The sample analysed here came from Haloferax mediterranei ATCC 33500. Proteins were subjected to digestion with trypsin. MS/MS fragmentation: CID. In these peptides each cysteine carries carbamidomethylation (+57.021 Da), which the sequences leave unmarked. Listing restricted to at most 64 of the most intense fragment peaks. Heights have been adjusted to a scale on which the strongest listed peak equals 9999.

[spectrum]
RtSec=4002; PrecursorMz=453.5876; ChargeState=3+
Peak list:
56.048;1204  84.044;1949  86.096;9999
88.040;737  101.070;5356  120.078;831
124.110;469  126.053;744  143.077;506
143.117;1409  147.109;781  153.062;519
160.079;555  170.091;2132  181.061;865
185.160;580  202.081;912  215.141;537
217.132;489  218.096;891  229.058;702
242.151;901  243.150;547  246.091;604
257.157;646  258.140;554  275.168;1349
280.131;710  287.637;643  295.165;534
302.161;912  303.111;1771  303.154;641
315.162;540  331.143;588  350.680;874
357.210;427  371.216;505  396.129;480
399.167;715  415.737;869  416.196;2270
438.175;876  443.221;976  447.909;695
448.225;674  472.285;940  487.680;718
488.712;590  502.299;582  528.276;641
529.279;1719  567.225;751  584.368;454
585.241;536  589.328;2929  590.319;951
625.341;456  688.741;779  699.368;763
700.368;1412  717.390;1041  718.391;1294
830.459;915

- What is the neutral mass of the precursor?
  The m/z less the proton mass (1.00728), all multiplied by 3, is 1357.741 Da.

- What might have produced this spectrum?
  NMGLLLQSNLQK, confident

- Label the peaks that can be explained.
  [(84.044, "Imm-Q-17"), (86.096, "Imm-L/I"), (101.070, "Imm-Q"), (202.081, "internal-SN"), (218.096, "a_2"), (242.151, "internal-LQ"), (246.091, "b_2"), (258.140, "y_2-17"), (275.168, "y_2"), (295.165, "y_5^2"), (303.111, "b_3"), (350.680, "y_6-17^2"), (399.167, "b_4-17"), (415.737, "y_7^2"), (416.196, "b_4"), (443.221, "internal-LQSN"), (447.909, "precursor-17^3"), (472.285, "y_8^2"), (502.299, "y_4"), (529.279, "b_5"), (589.328, "y_5"), (625.341, "b_6-17"), (699.368, "y_6-18"), (700.368, "y_6-17"), (717.390, "y_6"), (830.459, "y_7")]

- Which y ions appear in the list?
  y2, y4, y5, y6, y7 and y8.

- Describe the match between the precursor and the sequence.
  The computed m/z is 453.5869; the error is therefore +1.6 ppm.

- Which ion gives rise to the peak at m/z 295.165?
  For m/z 295.165, the assignment is y_5^2: the last 5 residues (SNLQK), charge 2+.

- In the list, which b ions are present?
  b2, b3, b4 and b5.